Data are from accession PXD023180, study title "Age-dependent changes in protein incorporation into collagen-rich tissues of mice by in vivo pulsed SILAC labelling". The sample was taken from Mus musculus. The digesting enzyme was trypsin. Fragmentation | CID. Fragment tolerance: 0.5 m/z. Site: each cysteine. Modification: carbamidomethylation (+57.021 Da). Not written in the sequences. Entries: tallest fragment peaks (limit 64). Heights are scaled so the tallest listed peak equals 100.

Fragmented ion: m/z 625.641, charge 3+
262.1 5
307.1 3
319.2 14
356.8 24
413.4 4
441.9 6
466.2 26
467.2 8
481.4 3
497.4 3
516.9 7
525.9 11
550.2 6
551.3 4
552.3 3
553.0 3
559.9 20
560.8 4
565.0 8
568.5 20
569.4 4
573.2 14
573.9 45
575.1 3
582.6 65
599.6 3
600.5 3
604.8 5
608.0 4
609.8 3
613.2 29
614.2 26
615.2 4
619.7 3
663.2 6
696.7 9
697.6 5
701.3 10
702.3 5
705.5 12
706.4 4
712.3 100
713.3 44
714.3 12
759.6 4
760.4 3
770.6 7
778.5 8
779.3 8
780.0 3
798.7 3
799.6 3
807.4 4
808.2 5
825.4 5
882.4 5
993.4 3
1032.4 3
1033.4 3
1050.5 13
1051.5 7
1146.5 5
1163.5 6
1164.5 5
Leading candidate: SDHPIIDTNGIVM(ox)FGSR - 99%
Modified residues: oxidation on M13 | Elemental formula: C80H127N23O27S | Monoisotopic mass: 1873.8992 Da | Cleavages seen: 8 of 16 | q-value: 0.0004 | Source protein: Collagen alpha-1(V) chain (Col5a1, O88207) | Protein positions: 194-210 | Organism: Mus musculus | Observed mass: 1873.901 Da | Stretches of unproven order: S1-I5, I6-N9, S16-R17
Peak assignments: 262.1 -> y2, 319.2 -> y3, 466.2 -> y4, 613.2 -> y5, 307.1 -> y5^2+, 712.3 -> y6, 356.8 -> y6^2+, 825.4 -> y7, 882.4 -> y8, 441.9 -> y8^2+, 550.2 -> b5, 993.4 -> b9, 1050.5 -> b10, 525.9 -> b10^2+, 1163.5 -> b11, 582.6 -> b11^2+, 705.5 -> b13^2+, 1146.5 -> b11-17, 573.2 -> b11-18^2+, 696.7 -> b13-18^2+ or b13-17^2+, 467.2 -> y4 isotope, 713.3 -> y6 isotope, 1051.5 -> b10 isotope, 1164.5 -> b11 isotope